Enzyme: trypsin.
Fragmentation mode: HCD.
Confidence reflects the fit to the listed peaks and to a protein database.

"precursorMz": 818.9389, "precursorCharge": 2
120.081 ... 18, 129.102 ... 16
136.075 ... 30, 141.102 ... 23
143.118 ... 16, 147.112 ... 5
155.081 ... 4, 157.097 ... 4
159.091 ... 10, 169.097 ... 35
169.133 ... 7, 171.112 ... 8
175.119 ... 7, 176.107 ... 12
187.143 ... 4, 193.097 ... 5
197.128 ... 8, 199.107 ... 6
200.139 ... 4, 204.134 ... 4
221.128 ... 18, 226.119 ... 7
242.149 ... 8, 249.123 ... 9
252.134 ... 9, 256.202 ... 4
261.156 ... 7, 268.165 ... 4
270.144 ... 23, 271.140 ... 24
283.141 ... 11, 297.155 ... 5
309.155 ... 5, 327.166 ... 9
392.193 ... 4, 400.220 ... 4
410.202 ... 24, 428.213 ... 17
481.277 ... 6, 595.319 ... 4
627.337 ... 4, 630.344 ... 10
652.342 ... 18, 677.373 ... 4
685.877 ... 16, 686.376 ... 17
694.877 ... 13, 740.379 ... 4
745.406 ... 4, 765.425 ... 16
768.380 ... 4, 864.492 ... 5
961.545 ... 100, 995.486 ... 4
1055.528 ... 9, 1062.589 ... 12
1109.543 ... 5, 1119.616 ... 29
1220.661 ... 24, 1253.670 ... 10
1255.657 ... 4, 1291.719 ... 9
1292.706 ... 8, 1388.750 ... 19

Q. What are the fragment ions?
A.
y1	175.12
y5	595.32
y6	652.34
y7	765.43
y8	864.49
y9	961.55
y9++	481.28
y10	1062.59
y11	1119.62
y12	1220.66
y14	1388.75
y14++	694.88
y15++	745.41
b2	249.12
y14-H2O++	685.88
a2	221.13
int. PA-CO	141.10
int. LG-CO	143.12
int. PA	169.10
int. PV-CO	169.13
int. LG	171.11
int. PV	197.13
int. TP	199.11
int. TPA-H2O	252.13
int. TPA	270.14
int. PATG	327.17
int. PATGT	428.21
imm(F)	120.08
imm(Y)	136.08
y14-H2O++ isotope	686.38

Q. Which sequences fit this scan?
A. FTPATGTPVLGGLSYR
Posterior probability: 99%

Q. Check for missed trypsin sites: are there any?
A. None.

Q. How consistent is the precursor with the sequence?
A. By calculation the m/z is 818.9383, which means an error of +0.7 ppm.